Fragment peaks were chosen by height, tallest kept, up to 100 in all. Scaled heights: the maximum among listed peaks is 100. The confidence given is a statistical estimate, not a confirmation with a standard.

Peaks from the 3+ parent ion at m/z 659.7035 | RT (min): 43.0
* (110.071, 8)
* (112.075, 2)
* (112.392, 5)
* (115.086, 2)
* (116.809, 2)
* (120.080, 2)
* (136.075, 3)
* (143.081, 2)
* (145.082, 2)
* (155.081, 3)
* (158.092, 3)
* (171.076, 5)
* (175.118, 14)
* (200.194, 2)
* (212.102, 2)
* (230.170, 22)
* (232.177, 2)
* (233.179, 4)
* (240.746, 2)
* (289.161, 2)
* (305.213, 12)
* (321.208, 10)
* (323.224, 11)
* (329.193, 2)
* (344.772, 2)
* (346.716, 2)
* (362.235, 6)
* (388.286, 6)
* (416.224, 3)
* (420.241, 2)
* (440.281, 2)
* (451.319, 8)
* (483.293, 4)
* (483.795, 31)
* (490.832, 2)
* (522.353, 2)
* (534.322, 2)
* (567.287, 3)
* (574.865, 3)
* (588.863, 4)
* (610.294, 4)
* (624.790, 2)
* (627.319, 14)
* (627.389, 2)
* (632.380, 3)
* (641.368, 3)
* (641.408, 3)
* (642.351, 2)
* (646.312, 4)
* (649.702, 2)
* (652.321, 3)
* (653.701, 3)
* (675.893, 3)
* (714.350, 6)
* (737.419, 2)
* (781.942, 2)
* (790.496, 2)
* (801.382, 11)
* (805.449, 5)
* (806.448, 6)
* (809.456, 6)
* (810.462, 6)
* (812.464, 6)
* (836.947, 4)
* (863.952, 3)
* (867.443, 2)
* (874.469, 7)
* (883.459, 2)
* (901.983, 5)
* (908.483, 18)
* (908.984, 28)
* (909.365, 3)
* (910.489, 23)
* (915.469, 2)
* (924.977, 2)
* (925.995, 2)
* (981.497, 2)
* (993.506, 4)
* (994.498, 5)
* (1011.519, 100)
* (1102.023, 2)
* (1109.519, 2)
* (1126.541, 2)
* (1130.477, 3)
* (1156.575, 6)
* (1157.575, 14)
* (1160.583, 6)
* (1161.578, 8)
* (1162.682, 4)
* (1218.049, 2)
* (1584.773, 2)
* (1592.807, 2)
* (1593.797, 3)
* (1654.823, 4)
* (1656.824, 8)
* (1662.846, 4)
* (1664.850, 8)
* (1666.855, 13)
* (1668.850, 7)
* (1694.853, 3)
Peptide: (tmtpro)-GGK(tmtpro)DPLSSPGGPGSR (almost certain)
Modified residues: a TMTpro tag on the N-terminus and a TMTpro tag on K3 | Formula: C72[13C]14H143N21[15N]4O27 | Calculated mass: 1976.0936 Da | Precursor mass error: -2.5 ppm | Intensity explained: 37% | Stretches of unproven order: G2-K3, P5-L6, P9-G11, P12-S14
Peak assignments: y1 = 175.118, y4 = 416.224, y7 = 627.319, y8 = 714.350, y9 = 801.382, y11 = 1011.519, y12 = 1126.541, b1 = 362.235, b4(2+) = 483.795, b6(2+) = 588.863, b7(2+) = 632.380, b8(2+) = 675.893, y1-NH3 = 158.092, y7-NH3 = 610.294, y11-H2O = 993.506, y11-NH3 = 994.498, y12-NH3 = 1109.519, precursor-H2O(3+) = 653.701, internal-PGG = 212.102, cleaved tag = 305.213

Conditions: The sample comes from Homo sapiens. Digestion enzyme: trypsin. The fragmentation method was HCD, and the measurements were made on Orbitrap Exploris 480.